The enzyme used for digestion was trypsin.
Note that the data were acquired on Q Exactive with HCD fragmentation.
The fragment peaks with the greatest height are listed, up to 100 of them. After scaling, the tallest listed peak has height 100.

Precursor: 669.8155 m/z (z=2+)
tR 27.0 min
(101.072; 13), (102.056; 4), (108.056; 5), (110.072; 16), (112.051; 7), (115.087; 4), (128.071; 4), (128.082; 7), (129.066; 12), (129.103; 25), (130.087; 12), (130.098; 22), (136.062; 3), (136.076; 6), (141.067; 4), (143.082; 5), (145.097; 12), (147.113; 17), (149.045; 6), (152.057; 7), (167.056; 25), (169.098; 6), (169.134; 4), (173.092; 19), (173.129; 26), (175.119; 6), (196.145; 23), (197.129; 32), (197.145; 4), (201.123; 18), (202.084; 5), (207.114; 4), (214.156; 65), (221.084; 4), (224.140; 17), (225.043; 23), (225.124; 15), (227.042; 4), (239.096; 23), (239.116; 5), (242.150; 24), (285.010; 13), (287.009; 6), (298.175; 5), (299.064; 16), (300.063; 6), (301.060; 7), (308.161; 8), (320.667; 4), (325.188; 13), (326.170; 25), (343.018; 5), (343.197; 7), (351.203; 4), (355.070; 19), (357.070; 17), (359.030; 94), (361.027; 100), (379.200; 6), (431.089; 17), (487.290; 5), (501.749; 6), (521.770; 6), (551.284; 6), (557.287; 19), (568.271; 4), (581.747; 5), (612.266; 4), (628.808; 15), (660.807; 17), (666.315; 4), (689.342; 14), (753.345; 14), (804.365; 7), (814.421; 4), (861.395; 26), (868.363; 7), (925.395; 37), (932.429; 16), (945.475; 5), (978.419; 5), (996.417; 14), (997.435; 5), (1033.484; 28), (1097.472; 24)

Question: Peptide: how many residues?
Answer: The peptide is 13 residues long.

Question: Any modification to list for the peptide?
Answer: Yes. Modification list: deamidation on N6 and oxidation on M10.

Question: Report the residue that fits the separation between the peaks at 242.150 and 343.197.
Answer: With a residue mass of 101.048, threonine (T) matches the gap of 101.047.

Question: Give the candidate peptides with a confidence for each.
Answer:
#1 QLTAGN(deam)SDAM(ox)SVK: secure, 99%

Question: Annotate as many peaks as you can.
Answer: a1 = 101.072, y1-H2O = 129.103, y1-NH3 = 130.087, y1 = 147.113, a2 = 214.156, b2-H2O = 224.140, b2-NH3 = 225.124, b2 = 242.150, b3-H2O = 325.188, b3-NH3 = 326.170, b3 = 343.197, y5-CH4SO = 487.290, y5 = 551.284, b6-H2O = 568.271, precursor-H2O^2+ = 660.807, y6 = 666.315, y7-CH4SO = 689.342, y7 = 753.345, y9-CH4SO = 861.395, y8 = 868.363, y9 = 925.395, y10-CH4SO = 932.429, y10-H2O = 978.419, y10 = 996.417, y11-CH4SO = 1033.484, y11 = 1097.472

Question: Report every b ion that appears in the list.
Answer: b2 and b3.

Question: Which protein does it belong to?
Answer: RRP12-like protein (CG2691, Q9VYA7), residues 1295 to 1307; the same sequence is also encoded elsewhere (other genes: 1).

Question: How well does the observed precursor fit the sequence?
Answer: The calculated m/z is 669.8139, so the error is +2.4 ppm.